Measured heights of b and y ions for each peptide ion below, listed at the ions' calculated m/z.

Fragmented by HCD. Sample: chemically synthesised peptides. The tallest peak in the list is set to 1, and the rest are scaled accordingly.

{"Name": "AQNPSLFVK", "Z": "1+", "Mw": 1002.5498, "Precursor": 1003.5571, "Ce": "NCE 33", "ms2": [[147.113,0.090,"y1"],[200.103,0.340,"b2"],[246.181,0.110,"y2"],[314.146,0.460,"b3"],[393.250,0.390,"y3"],[411.199,0.040,"b4"],[498.231,0.100,"b5"],[506.334,0.240,"y4"],[611.315,0.190,"b6"],[690.419,1.000,"y6"],[758.383,0.250,"b7"],[804.461,0.270,"y7"],[857.452,0.110,"b8"],[932.520,0.030,"y8"]]}

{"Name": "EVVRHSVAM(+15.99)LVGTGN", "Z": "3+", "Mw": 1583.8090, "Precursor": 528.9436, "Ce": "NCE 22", "ms2": [[133.061,0.780,"y1"],[190.082,0.480,"y2"],[291.130,0.100,"y3"],[348.151,0.200,"y4"],[404.227,0.050,"b7++"],[439.746,0.020,"b8++"],[447.220,0.040,"y5"],[513.263,0.310,"b9++"],[569.805,0.680,"b10++"],[619.340,1.000,"b11++"],[621.347,0.010,"b5"],[647.850,0.550,"b12++"],[698.374,0.650,"b13++"],[726.885,0.800,"b14++"],[807.447,0.020,"b7"],[878.484,0.020,"b8"]]}

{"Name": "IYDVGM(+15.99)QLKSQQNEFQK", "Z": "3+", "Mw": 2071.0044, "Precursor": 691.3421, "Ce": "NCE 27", "ms2": [[147.113,0.030,"y1"],[275.171,0.040,"y2"],[277.155,0.180,"b2"],[392.182,0.240,"b3"],[422.240,0.060,"y3"],[491.250,0.020,"b4"],[551.282,0.020,"y4"],[568.788,0.030,"y9++"],[625.330,0.020,"y10++"],[665.325,0.030,"y5"],[689.360,0.020,"y11++"],[762.877,0.050,"y12++"],[791.388,0.430,"y13++"],[793.384,0.030,"y6"],[823.365,0.010,"b7"],[840.922,0.280,"y14++"],[898.436,1.000,"y15++"],[899.427,0.350,"b15++"],[921.442,0.020,"y7"],[979.967,0.400,"y16++"],[1008.474,0.100,"y8"],[1136.569,0.050,"y9"],[1249.654,0.020,"y10"]]}

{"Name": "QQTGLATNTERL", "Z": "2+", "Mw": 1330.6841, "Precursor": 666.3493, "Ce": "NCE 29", "ms2": [[132.102,0.210,"y1"],[257.124,0.240,"b2"],[288.203,0.090,"y2"],[358.172,0.150,"b3"],[415.194,0.080,"b4"],[518.293,0.100,"y4"],[528.278,0.190,"b5"],[599.315,0.070,"b6"],[600.802,0.050,"b11++"],[602.320,0.070,"y11++"],[632.336,0.200,"y5"],[733.384,0.590,"y6"],[804.421,1.000,"y7"],[917.505,0.310,"y8"],[974.527,0.770,"y9"],[1075.574,0.600,"y10"]]}